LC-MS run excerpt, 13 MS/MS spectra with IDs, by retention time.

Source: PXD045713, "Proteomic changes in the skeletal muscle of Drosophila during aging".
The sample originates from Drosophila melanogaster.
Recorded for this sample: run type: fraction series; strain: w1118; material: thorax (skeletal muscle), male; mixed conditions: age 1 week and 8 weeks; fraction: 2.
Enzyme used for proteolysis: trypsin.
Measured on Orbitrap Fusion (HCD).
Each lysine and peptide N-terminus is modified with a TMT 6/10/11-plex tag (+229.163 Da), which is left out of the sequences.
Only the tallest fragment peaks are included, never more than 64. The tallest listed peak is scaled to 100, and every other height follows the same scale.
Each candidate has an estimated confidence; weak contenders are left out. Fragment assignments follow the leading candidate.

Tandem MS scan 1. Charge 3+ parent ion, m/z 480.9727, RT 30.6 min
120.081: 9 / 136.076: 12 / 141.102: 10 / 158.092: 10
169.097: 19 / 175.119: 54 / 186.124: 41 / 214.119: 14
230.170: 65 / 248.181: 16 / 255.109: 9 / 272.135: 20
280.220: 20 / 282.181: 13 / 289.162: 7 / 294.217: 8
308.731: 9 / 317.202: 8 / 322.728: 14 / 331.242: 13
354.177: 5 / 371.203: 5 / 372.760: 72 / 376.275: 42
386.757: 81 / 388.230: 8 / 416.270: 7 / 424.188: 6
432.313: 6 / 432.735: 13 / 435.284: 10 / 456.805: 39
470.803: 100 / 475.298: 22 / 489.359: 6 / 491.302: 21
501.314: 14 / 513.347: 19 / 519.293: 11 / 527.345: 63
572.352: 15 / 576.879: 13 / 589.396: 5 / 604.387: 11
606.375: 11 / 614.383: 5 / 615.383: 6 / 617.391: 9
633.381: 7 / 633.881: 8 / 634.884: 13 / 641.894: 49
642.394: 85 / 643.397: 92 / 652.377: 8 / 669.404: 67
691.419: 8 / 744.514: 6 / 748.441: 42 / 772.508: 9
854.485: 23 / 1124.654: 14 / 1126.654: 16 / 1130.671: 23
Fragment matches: [(175.119, "y1"), (289.162, "y2"), (388.230, "y3"), (501.314, "y4"), (572.352, "y5"), (669.404, "y6"), (854.485, "y8"), (294.217, "b1^2"), (322.728, "b2^2"), (772.508, "b3"), (386.757, "b3^2"), (435.284, "b4^2"), (470.803, "b5^2"), (527.345, "b6^2"), (576.879, "b7^2"), (158.092, "y1-NH3"), (272.135, "y2-NH3"), (371.203, "y3-NH3"), (652.377, "y6-NH3"), (744.514, "a3"), (475.298, "precursor-NH3^3"), (282.181, "int(PAL)"), (354.177, "int(GQPA)"), (230.170, "tag ion")]
Candidates, best first:
- KGQPALVNR (secure, 99%)
Mass error: -1.1 ppm | Explained intensity: 44% | Taxon: Drosophila melanogaster

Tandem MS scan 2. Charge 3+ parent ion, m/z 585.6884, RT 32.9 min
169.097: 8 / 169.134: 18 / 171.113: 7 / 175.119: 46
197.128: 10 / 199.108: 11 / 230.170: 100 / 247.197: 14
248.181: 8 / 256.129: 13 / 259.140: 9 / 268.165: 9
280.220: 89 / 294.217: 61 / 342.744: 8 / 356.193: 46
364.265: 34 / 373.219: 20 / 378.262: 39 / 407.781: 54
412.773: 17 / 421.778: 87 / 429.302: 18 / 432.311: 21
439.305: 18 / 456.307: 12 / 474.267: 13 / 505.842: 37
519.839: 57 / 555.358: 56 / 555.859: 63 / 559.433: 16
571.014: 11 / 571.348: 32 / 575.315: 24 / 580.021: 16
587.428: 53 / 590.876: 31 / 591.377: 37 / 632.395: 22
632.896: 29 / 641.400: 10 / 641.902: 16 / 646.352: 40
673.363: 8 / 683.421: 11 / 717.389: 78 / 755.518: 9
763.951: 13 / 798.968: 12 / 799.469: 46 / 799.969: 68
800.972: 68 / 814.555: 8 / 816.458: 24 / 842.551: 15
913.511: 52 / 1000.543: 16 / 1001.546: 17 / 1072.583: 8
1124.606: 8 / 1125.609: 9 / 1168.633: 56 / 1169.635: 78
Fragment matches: [(175.119, "y1"), (373.219, "y3"), (474.267, "y4"), (575.315, "y5"), (646.352, "y6"), (717.389, "y7"), (816.458, "y8"), (913.511, "y9"), (1000.543, "y10"), (1168.633, "y12"), (587.428, "b1"), (294.217, "b1^2"), (342.744, "b2^2"), (755.518, "b3"), (378.262, "b3^2"), (842.551, "b4"), (421.778, "b4^2"), (519.839, "b6^2"), (555.358, "b7^2"), (590.876, "b8^2"), (641.400, "b9^2"), (259.140, "y2-NH3"), (356.193, "y3-NH3"), (412.773, "b4-H2O^2"), (632.395, "b9-H2O^2"), (559.433, "a1"), (814.555, "a4"), (169.097, "int(PA)"), (169.134, "int(PV-CO)"), (171.113, "int(VA)"), (197.128, "int(PV)"), (199.108, "int(TP)"), (256.129, "int(PAS)"), (268.165, "int(PVA)"), (230.170, "tag ion"), (555.859, "b7^2 13C"), (591.377, "b8^2 13C"), (632.896, "b9-H2O^2 13C"), (641.902, "b9^2 13C"), (1001.546, "y10 13C"), (1169.635, "y12 13C")]
Candidates, best first:
- KPASPVAATTPTR (secure, 99%)
Mass error: -1.3 ppm | Explained intensity: 68% | Taxon: Drosophila melanogaster

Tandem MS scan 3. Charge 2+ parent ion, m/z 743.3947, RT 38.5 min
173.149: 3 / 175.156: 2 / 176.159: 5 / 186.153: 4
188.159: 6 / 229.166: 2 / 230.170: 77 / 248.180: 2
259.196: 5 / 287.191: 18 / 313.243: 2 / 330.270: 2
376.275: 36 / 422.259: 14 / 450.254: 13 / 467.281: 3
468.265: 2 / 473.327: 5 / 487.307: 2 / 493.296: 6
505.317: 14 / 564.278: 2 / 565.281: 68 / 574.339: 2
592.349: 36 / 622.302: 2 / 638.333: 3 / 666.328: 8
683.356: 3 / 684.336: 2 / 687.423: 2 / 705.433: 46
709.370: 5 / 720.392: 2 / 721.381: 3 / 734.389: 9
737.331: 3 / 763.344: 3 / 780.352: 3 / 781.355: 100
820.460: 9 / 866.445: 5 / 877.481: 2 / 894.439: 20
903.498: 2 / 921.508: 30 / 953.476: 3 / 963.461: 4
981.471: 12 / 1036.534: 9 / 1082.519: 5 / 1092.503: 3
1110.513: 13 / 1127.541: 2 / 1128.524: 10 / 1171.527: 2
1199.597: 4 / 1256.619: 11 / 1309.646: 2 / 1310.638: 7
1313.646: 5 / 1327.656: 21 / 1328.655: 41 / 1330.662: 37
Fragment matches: [(376.275, "y1"), (505.317, "y2"), (592.349, "y3"), (705.433, "y4"), (820.460, "y5"), (921.508, "y6"), (1036.534, "y7"), (1199.597, "y8"), (287.191, "b1"), (450.254, "b2"), (565.281, "b3"), (666.328, "b4"), (781.355, "b5"), (894.439, "b6"), (981.471, "b7"), (1110.513, "b8"), (487.307, "y2-H2O"), (574.339, "y3-H2O"), (687.423, "y4-H2O"), (903.498, "y6-H2O"), (763.344, "b5-H2O"), (963.461, "b7-H2O"), (1092.503, "b8-H2O"), (259.196, "a1"), (422.259, "a2"), (638.333, "a4"), (866.445, "a6"), (953.476, "a7"), (1082.519, "a8"), (734.389, "precursor-H2O^2"), (230.170, "tag ion")]
Candidates, best first:
- GYDTDISEK (secure, 99%)
Mass error: -1.1 ppm | Explained intensity: 74%

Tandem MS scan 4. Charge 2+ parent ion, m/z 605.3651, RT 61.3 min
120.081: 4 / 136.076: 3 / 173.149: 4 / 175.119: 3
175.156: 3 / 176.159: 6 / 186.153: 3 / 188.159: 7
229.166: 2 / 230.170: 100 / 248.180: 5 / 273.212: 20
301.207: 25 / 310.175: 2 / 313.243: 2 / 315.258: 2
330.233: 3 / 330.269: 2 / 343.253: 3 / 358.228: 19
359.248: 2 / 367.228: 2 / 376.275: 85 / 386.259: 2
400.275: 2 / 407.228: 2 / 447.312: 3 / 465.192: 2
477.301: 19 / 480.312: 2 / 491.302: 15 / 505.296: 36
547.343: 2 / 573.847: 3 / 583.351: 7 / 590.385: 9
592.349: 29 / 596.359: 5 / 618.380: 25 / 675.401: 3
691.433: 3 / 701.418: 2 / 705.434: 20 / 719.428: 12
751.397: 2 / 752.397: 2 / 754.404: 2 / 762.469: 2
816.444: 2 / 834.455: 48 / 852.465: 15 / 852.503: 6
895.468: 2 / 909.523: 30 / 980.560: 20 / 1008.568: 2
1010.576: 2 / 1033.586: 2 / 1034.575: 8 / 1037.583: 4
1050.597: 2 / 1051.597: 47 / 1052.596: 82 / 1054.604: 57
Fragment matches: [(376.275, "y1"), (491.302, "y2"), (592.349, "y3"), (705.434, "y4"), (852.503, "y5"), (909.523, "y6"), (301.207, "b1"), (358.228, "b2"), (505.296, "b3"), (618.380, "b4"), (719.428, "b5"), (834.455, "b6"), (359.248, "y1-NH3"), (701.418, "b5-H2O"), (816.444, "b6-H2O"), (273.212, "a1"), (330.233, "a2"), (477.301, "a3"), (590.385, "a4"), (691.433, "a5"), (596.359, "precursor-H2O^2"), (120.081, "immonium F"), (230.170, "tag ion")]
Candidates, best first:
- AGFLTDK (secure, 99%)
Mass error: -1.2 ppm | Explained intensity: 61% | Taxon: Drosophila melanogaster

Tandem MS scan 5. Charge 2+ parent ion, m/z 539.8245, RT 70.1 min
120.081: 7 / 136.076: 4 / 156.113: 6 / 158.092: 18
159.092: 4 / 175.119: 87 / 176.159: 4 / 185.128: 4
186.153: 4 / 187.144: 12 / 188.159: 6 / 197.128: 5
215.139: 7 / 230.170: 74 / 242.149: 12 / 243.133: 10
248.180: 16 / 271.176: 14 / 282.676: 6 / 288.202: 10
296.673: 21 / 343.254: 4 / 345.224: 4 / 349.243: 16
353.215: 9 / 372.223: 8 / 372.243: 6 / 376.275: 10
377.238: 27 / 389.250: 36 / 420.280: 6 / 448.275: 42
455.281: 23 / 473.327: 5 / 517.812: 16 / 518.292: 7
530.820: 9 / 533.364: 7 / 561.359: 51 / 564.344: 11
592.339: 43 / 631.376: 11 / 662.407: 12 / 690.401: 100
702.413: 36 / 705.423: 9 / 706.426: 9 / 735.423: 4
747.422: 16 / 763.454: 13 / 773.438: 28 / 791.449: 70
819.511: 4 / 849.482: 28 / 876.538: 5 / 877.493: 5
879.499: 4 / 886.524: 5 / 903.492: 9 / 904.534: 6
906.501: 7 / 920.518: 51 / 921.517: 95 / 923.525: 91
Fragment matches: [(175.119, "y1"), (288.202, "y2"), (389.250, "y3"), (518.292, "y4"), (631.376, "y5"), (702.413, "y6"), (377.238, "b1"), (448.275, "b2"), (561.359, "b3"), (690.401, "b4"), (791.449, "b5"), (904.534, "b6"), (158.092, "y1-NH3"), (271.176, "y2-NH3"), (372.223, "y3-NH3"), (773.438, "b5-H2O"), (886.524, "b6-H2O"), (349.243, "a1"), (420.280, "a2"), (533.364, "a3"), (662.407, "a4"), (763.454, "a5"), (876.538, "a6"), (530.820, "precursor-H2O^2"), (185.128, "int(AL)"), (187.144, "int(TI-CO)"), (197.128, "int(TI-H2O)"), (215.139, "int(TI)"), (243.133, "int(LE)"), (120.081, "immonium F"), (230.170, "tag ion")]
Candidates, best first:
- FALETIR (secure, 99%)
Mass error: -3.8 ppm | Explained intensity: 58%

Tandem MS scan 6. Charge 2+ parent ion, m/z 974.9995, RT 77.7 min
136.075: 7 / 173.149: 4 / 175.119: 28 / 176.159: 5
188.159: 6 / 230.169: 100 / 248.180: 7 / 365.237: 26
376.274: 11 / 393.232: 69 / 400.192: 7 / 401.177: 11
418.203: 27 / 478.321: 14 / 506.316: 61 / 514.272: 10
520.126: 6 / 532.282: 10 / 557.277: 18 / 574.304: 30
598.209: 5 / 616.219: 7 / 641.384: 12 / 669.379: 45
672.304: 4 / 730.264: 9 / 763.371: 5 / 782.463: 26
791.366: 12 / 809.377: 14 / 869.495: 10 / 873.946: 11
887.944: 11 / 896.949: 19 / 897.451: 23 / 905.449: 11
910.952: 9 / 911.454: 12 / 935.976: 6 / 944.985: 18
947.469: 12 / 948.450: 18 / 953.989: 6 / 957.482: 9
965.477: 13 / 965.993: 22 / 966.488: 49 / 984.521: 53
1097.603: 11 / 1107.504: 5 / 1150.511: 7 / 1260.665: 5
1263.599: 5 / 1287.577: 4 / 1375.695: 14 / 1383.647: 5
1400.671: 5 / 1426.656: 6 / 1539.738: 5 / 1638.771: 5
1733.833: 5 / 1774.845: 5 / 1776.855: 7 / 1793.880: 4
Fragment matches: [(175.119, "y1"), (418.203, "y3"), (574.304, "y4"), (965.477, "y7"), (393.232, "b1"), (506.316, "b2"), (669.379, "b3"), (782.463, "b4"), (869.495, "b5"), (984.521, "b6"), (1097.603, "b7"), (1260.665, "b8"), (1375.695, "b9"), (887.944, "b12^2"), (400.192, "y3-H2O"), (401.177, "y3-NH3"), (557.277, "y4-NH3"), (672.304, "y5-NH3"), (947.469, "y7-H2O"), (948.450, "y7-NH3"), (1150.511, "y9-NH3"), (1263.599, "y10-NH3"), (1426.656, "y11-NH3"), (1539.738, "y12-NH3"), (365.237, "a1"), (478.321, "a2"), (641.384, "a3"), (965.993, "precursor-H2O^2"), (966.488, "precursor-NH3^2"), (136.075, "immonium Y"), (230.169, "tag ion")]
Candidates, best first:
- YLYLSDLYDRNER (secure, 99%)
Mass error: -2.5 ppm | Explained intensity: 72% | Taxon: Drosophila melanogaster

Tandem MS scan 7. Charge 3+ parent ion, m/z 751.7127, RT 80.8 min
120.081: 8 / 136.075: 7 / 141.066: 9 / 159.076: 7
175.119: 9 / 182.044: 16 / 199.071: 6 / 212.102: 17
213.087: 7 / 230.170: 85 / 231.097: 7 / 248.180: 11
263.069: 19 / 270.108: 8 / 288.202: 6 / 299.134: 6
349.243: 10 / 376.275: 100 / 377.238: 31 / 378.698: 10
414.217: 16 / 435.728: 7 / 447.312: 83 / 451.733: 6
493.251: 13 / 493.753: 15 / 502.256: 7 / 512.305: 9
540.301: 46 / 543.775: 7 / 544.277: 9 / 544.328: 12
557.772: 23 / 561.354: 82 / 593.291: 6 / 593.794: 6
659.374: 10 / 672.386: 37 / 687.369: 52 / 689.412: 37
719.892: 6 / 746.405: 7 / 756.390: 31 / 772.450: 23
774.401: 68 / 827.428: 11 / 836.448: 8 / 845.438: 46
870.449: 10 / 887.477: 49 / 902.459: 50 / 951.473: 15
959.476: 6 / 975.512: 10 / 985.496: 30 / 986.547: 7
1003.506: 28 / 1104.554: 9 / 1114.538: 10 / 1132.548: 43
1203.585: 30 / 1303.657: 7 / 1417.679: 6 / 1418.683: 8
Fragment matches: [(376.275, "y1"), (447.312, "y2"), (561.354, "y3"), (689.412, "y4"), (836.448, "y5"), (951.473, "y6"), (377.238, "b1"), (540.301, "b2"), (687.369, "b3"), (774.401, "b4"), (845.438, "b5"), (902.459, "b6"), (1003.506, "b7"), (1132.548, "b8"), (1203.585, "b9"), (1417.679, "b11"), (544.328, "y3-NH3"), (672.386, "y4-NH3"), (772.450, "y5-CH4SO"), (887.477, "y6-CH4SO"), (986.547, "y7-CH4SO"), (1104.554, "y8-NH3"), (756.390, "b4-H2O"), (827.428, "b5-H2O"), (985.496, "b7-H2O"), (1114.538, "b8-H2O"), (349.243, "a1"), (512.305, "a2"), (659.374, "a3"), (746.405, "a4"), (975.512, "a7"), (141.066, "int(SA-H2O)"), (159.076, "int(SA)"), (213.087, "int(TE-H2O)"), (231.097, "int(TE)"), (263.069, "int(DM[Oxidation])"), (120.081, "immonium F"), (136.075, "immonium Y"), (230.170, "tag ion"), (1418.683, "b11 13C")]
Candidates, best first:
- FYFSAGTEAVDM[Oxidation]QNAK (secure, 99%)
Mass error: -1.2 ppm | Explained intensity: 83% | Taxon: Drosophila melanogaster

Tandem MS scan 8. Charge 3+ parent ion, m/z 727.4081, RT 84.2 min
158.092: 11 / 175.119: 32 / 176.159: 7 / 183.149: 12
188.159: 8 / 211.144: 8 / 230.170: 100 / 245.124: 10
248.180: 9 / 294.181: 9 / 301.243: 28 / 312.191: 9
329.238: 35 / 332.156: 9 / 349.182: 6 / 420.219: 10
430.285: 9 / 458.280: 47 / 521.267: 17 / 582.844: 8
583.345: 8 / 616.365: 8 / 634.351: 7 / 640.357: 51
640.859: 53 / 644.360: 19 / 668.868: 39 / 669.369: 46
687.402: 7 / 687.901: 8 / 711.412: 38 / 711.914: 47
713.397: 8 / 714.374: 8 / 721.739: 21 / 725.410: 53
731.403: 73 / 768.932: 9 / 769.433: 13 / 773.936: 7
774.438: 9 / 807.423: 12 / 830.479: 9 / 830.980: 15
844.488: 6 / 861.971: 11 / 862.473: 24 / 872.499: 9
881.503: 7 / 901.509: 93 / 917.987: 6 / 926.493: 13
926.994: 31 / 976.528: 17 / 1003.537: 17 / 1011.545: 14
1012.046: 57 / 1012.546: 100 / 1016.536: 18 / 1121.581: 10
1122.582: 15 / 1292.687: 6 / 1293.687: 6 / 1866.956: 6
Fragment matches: [(175.119, "y1"), (349.182, "y3"), (420.219, "y4"), (521.267, "y5"), (634.351, "y6"), (731.403, "y7"), (844.488, "y8"), (901.509, "y9"), (1016.536, "y10"), (687.402, "y11^2"), (768.932, "y12^2"), (861.971, "y13^2"), (926.493, "y14^2"), (329.238, "b1"), (458.280, "b2"), (644.360, "b3"), (807.423, "b4"), (582.844, "b5^2"), (640.357, "b6^2"), (668.868, "b7^2"), (725.410, "b8^2"), (773.936, "b9^2"), (830.479, "b10^2"), (158.092, "y1-NH3"), (245.124, "y2-NH3"), (332.156, "y3-NH3"), (713.397, "y7-H2O"), (714.374, "y7-NH3"), (917.987, "y14-NH3^2"), (301.243, "a1"), (430.285, "a2"), (616.365, "a3"), (721.739, "precursor-NH3^3"), (183.149, "int(LP-CO)"), (211.144, "int(LP)"), (294.181, "int(PIT-H2O)"), (312.191, "int(PIT)"), (230.170, "tag ion"), (583.345, "b5^2 13C"), (640.859, "b6^2 13C"), (669.369, "b7^2 13C"), (687.901, "y11^2 13C"), (769.433, "y12^2 13C"), (774.438, "b9^2 13C"), (830.980, "b10^2 13C")]
Candidates, best first:
- VEWYKDGLPITASSR (secure, 99%)
Mass error: -0.8 ppm | Explained intensity: 70% | Taxon: Drosophila melanogaster

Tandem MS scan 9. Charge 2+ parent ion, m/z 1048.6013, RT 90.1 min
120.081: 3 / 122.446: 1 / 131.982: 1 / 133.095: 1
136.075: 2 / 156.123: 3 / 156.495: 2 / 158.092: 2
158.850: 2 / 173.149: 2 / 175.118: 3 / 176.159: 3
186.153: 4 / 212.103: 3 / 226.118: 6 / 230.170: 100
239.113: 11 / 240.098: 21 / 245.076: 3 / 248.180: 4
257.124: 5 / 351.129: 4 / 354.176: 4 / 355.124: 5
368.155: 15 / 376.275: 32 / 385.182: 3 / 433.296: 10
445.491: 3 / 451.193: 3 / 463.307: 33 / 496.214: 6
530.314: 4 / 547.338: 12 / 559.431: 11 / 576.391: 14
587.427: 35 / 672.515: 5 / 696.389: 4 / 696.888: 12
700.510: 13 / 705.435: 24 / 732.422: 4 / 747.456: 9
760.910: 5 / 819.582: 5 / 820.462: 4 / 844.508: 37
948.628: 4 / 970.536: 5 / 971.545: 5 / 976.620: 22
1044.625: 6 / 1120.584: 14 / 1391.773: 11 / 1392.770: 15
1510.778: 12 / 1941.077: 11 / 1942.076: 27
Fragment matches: [(376.275, "y1"), (463.307, "y2"), (576.391, "y3"), (705.435, "y4"), (820.462, "y5"), (1120.584, "y8"), (587.427, "b1"), (700.510, "b2"), (976.620, "b4"), (1391.773, "b8"), (696.389, "b8^2"), (760.910, "b9^2"), (559.431, "a1"), (672.515, "a2"), (819.582, "a3"), (948.628, "a4"), (120.081, "immonium F"), (230.170, "tag ion"), (1392.770, "b8 13C")]
Candidates, best first:
- KLFEGGWDEISK (secure, 99%)
Mass error: -2.0 ppm | Explained intensity: 56%

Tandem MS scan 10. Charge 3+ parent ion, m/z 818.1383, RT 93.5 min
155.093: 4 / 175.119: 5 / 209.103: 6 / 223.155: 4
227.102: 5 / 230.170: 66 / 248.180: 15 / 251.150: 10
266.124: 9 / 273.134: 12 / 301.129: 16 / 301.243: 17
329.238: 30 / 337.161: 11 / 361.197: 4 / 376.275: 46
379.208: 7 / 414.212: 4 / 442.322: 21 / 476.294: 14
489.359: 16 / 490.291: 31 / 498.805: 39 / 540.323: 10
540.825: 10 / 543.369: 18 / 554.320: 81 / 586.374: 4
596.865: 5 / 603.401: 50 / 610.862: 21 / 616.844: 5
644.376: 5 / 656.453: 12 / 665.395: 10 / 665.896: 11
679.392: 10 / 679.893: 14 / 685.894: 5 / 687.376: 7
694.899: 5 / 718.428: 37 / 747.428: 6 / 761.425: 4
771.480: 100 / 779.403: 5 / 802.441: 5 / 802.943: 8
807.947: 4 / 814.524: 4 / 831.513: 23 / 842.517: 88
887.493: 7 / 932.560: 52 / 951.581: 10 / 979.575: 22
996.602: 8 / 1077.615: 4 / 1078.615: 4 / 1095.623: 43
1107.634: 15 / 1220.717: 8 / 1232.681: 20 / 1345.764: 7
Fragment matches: [(376.275, "y1"), (489.359, "y2"), (603.401, "y3"), (718.428, "y4"), (831.513, "y5"), (932.560, "y6"), (1095.623, "y7"), (1232.681, "y8"), (616.844, "y8^2"), (1345.764, "y9"), (329.238, "b1"), (442.322, "b2"), (543.369, "b3"), (656.453, "b4"), (771.480, "b5"), (842.517, "b6"), (979.575, "b7"), (490.291, "b7^2"), (1107.634, "b8"), (554.320, "b8^2"), (1220.717, "b9"), (610.862, "b9^2"), (679.392, "b10^2"), (586.374, "y3-NH3"), (1077.615, "y7-H2O"), (802.441, "b12-H2O^2"), (301.243, "a1"), (814.524, "a6"), (951.581, "a7"), (209.103, "int(AH)"), (223.155, "int(LH-CO)"), (251.150, "int(LH)"), (266.124, "int(HQ)"), (273.134, "int(HY-CO)"), (301.129, "int(HY)"), (337.161, "int(AHQ)"), (379.208, "int(HQL)"), (414.212, "int(LHY)"), (230.170, "tag ion"), (679.893, "b10^2 13C"), (802.943, "b12-H2O^2 13C"), (1078.615, "y7-H2O 13C")]
Candidates, best first:
- VITLDAHQLHYTIDNLK (secure, 99%)
Mass error: +1.6 ppm | Explained intensity: 84% | Taxon: Drosophila melanogaster

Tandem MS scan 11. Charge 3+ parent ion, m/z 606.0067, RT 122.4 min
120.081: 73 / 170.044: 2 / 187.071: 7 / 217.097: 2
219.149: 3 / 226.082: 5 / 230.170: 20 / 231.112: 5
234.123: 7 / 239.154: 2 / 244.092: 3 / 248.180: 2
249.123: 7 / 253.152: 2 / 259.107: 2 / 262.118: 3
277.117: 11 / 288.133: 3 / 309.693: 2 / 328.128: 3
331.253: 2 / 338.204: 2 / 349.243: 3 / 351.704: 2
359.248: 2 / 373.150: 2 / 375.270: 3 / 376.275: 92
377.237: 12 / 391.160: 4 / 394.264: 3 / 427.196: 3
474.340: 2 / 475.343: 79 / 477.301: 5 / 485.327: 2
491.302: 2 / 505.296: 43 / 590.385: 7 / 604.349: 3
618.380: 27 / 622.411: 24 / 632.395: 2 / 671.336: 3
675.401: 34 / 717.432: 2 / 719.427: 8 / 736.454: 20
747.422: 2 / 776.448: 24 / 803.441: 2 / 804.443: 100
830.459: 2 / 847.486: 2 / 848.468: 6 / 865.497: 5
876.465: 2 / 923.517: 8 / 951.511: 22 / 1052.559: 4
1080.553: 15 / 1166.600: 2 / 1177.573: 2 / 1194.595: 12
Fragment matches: [(376.275, "y1"), (475.343, "y2"), (622.411, "y3"), (736.454, "y4"), (865.497, "y5"), (377.237, "b1"), (505.296, "b2"), (618.380, "b3"), (675.401, "b4"), (804.443, "b5"), (951.511, "b6"), (1080.553, "b7"), (1194.595, "b8"), (359.248, "y1-NH3"), (719.427, "y4-NH3"), (847.486, "y5-H2O"), (848.468, "y5-NH3"), (1177.573, "b8-NH3"), (349.243, "a1"), (477.301, "a2"), (590.385, "a3"), (776.448, "a5"), (923.517, "a6"), (1052.559, "a7"), (1166.600, "a8"), (187.071, "int(GE)"), (226.082, "int(EN-H2O)"), (234.123, "int(NF-CO)"), (244.092, "int(EN)"), (249.123, "int(EF-CO)"), (259.107, "int(EF-H2O)"), (262.118, "int(NF)"), (277.117, "int(EF)"), (373.150, "int(FEN-H2O)"), (391.160, "int(FEN)"), (120.081, "immonium F"), (230.170, "tag ion")]
Candidates, best first:
- FQLGEFENFVK (secure, 99%)
Mass error: +0.6 ppm | Explained intensity: 92% | Taxon: Drosophila melanogaster

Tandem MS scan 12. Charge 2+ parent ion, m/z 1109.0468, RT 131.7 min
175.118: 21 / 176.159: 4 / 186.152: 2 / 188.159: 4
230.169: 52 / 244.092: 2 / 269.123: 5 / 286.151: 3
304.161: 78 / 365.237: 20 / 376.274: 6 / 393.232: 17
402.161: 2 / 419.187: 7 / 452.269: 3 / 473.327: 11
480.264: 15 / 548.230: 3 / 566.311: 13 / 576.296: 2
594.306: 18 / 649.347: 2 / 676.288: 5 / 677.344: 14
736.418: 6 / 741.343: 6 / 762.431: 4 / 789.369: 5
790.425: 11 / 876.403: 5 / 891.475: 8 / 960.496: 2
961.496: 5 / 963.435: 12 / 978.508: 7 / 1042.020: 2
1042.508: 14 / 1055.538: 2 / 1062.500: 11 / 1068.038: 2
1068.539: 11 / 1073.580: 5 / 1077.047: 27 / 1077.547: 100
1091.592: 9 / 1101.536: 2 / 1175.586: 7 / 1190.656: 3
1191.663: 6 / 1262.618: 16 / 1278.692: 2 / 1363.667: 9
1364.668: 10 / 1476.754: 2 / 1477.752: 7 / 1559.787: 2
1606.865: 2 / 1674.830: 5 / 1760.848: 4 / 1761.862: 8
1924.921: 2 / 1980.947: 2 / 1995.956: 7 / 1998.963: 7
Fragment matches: [(175.118, "y1"), (304.161, "y2"), (419.187, "y3"), (548.230, "y4"), (676.288, "y5"), (789.369, "y6"), (876.403, "y7"), (963.435, "y8"), (1062.500, "y9"), (1175.586, "y10"), (1262.618, "y11"), (1363.667, "y12"), (1476.754, "y13"), (393.232, "b1"), (480.264, "b2"), (594.306, "b3"), (741.343, "b4"), (1042.508, "b7"), (286.151, "y2-H2O"), (402.161, "y3-NH3"), (1559.787, "y14-CH4SO"), (576.296, "b3-H2O"), (677.344, "b4-CH4SO"), (790.425, "b5-CH4SO"), (891.475, "b6-CH4SO"), (978.508, "b7-CH4SO"), (1091.592, "b8-CH4SO"), (1190.656, "b9-CH4SO"), (365.237, "a1"), (452.269, "a2"), (566.311, "a3"), (1077.047, "precursor-CH4SO^2"), (230.169, "tag ion"), (1364.668, "y12 13C")]
Candidates, best first:
- YSNM[Oxidation]LTSIVSSLQEDER (secure, 99%)
Mass error: -1.9 ppm | Explained intensity: 65% | Taxon: Drosophila melanogaster

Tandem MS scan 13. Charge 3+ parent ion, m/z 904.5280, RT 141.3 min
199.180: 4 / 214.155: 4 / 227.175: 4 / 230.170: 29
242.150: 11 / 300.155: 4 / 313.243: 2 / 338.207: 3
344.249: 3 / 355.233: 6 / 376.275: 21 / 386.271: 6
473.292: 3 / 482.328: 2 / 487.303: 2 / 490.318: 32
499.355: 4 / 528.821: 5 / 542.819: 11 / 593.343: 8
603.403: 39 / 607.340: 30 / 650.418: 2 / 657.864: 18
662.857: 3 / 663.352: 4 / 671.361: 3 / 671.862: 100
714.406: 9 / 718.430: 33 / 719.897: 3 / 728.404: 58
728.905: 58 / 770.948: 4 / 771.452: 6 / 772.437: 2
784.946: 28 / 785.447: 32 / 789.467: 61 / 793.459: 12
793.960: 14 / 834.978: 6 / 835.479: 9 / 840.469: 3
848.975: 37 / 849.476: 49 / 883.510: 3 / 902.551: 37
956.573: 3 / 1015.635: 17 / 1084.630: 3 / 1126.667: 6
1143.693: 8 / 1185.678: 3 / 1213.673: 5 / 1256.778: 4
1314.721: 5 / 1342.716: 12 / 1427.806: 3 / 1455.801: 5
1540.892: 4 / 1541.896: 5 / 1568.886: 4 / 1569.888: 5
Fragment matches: [(376.275, "y1"), (490.318, "y2"), (603.403, "y3"), (718.430, "y4"), (789.467, "y5"), (902.551, "y6"), (1015.635, "y7"), (1143.693, "y8"), (1256.778, "y9"), (386.271, "b1"), (499.355, "b2"), (956.573, "b7"), (1084.630, "b8"), (542.819, "b8^2"), (1213.673, "b9"), (607.340, "b9^2"), (1342.716, "b10"), (671.862, "b10^2"), (1455.801, "b11"), (728.404, "b11^2"), (1568.886, "b12"), (784.946, "b12^2"), (848.975, "b13^2"), (473.292, "y2-NH3"), (771.452, "y5-H2O"), (772.437, "y5-NH3"), (1126.667, "y8-NH3"), (482.328, "b2-NH3"), (650.418, "b4-NH3"), (662.857, "b10-H2O^2"), (663.352, "b10-NH3^2"), (719.897, "b11-NH3^2"), (840.469, "b13-NH3^2"), (1185.678, "a9"), (1314.721, "a10"), (1427.806, "a11"), (1540.892, "a12"), (199.180, "int(LL-CO)"), (214.155, "int(LQ-CO)"), (227.175, "int(LL)"), (242.150, "int(LQ)"), (300.155, "int(IAD)"), (355.233, "int(LLQ)"), (230.170, "tag ion"), (728.905, "b11^2 13C"), (785.447, "b12^2 13C"), (849.476, "b13^2 13C"), (1541.896, "a12 13C"), (1569.888, "b12 13C")]
Candidates, best first:
- RLPASTTQEELLQLIADLNK (secure, 99%)
Mass error: -0.5 ppm | Explained intensity: 89% | Taxon: Drosophila melanogaster